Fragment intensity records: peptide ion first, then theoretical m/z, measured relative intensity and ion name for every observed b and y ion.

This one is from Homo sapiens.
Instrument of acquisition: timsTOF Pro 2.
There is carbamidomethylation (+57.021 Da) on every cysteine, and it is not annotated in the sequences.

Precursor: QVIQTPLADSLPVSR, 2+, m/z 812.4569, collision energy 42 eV
228.134	78	b2
341.218	71	b3
458.272	61	y4
469.277	100	b4
570.325	67	b5
658.388	83	y6
667.377	54	b6
773.415	12	y7
844.452	50	y8
957.536	36	y9
1053.557	45	b10
1054.589	78	y10
1155.637	37	y11
1283.695	36	y12
1396.779	50	y13
1495.848	38	y14

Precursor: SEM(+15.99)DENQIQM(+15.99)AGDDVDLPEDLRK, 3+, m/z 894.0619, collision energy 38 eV
303.214	50	y2
364.117	58	b3
379.214	75	y6^2
416.298	84	y3
435.756	37	y7^2
479.144	38	b4
608.187	45	b5
660.367	79	y5
686.341	76	y12^2
721.860	44	y13^2
722.230	55	b6
757.420	79	y6
795.377	89	y14^2
850.288	44	b7
859.407	54	y15^2
870.504	46	y7
915.949	83	y16^2
963.372	93	b8
985.531	53	y8
1037.000	100	y18^2
1091.431	29	b9
1101.521	64	y19^2
1159.034	39	y20^2
1199.627	14	y10
1232.552	62	y21^2
1238.466	16	b10
1267.536	44	b22^2
1309.504	81	b11

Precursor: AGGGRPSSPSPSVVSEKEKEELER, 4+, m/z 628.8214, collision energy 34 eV
496.263	54	b6
519.752	63	b12^2
530.785	54	y8^2
546.288	41	y4
583.295	43	b7
638.823	86	y10^2
670.327	83	b8
675.331	55	y5
688.357	60	y11^2
737.891	72	y12^2
767.379	51	b9
781.407	57	y13^2
803.426	12	y6
829.933	53	y14^2
854.411	100	b10
855.426	29	b18^2
873.449	35	y15^2
921.976	36	y16^2
932.468	20	y7
1038.496	5	b12
1060.563	25	y8
1137.565	11	b13
1189.606	26	y9
1276.638	37	y10
1375.706	5	y11

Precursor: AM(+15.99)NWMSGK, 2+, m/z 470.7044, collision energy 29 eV
291.166	31	y3
333.123	26	b3
422.207	100	y4
519.202	23	b4
608.286	68	y5
650.242	4	b5
722.329	75	y6
869.364	71	y7